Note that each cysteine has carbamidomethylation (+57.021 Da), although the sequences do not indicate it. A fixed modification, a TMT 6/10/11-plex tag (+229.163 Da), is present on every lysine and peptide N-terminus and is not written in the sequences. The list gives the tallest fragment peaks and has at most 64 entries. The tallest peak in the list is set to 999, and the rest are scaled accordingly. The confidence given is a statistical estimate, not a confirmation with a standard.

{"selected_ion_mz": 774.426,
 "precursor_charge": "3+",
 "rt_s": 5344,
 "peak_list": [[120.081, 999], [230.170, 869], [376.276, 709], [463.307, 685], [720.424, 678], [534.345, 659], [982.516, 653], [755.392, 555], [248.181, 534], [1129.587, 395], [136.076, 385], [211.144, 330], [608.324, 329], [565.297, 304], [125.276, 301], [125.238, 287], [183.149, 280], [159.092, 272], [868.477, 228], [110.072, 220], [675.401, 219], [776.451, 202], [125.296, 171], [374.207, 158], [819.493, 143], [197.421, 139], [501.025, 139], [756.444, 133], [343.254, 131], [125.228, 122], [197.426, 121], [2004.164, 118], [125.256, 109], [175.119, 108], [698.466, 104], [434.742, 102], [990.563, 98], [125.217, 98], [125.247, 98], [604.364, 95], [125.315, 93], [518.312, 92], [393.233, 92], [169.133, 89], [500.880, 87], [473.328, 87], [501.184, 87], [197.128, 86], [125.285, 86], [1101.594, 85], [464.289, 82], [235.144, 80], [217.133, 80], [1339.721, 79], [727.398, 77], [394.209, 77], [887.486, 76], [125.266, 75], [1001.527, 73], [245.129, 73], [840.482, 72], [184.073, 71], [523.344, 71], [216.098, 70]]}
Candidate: YSQFINFPIYVWASK (very high)
Modifications: only the fixed ones
Molecular formula: C109[13C]8H167N21[15N]2O26
Calculated mass: 2320.2662 Da
Matched intensity: 63%
Backbone bonds with an ion: 12 of 14
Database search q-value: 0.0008
Taxon: Gadus morhua
Measured neutral mass: 2320.256 Da
Residues whose order the peaks leave open: S2-Q3, P8-I9
Peak labels: {"imm. F": 120.08, "whole tag": 230.17, "y1+": 376.28, "y2+": 463.31, "y4+": 720.42, "y3+": 534.35, "b6+": 982.52, "b4+": 755.39, "b7+": 1129.59, "imm. Y": 136.08, "internal-PI": 211.14, "b3+": 608.32, "internal-PI-CO": 183.15, "imm. W": 159.09, "b5+": 868.48, "internal-PIY": 374.21, "y5+": 819.49, "b1+": 393.23, "a7+": 1101.59, "internal-FP-CO": 217.13, "b9+": 1339.72, "a4+": 727.40, "internal-FP": 245.13, "a5+": 840.48, "internal-SQ": 216.10}

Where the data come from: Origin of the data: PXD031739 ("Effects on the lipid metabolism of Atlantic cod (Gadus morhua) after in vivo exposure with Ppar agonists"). This sample is of Gadus morhua origin. Juvenile male Atlantic cod were injected with the Ppar agonists WY-14,643 or GW501516 at low and high dose, or with solvent control. Liver proteomics with TMT 10-plex labelling was used to study effects on lipid metabolism. Experimental condition: material: liver. The protease used was trypsin. The instrument was Q Exactive, and the fragmentation method was HCD.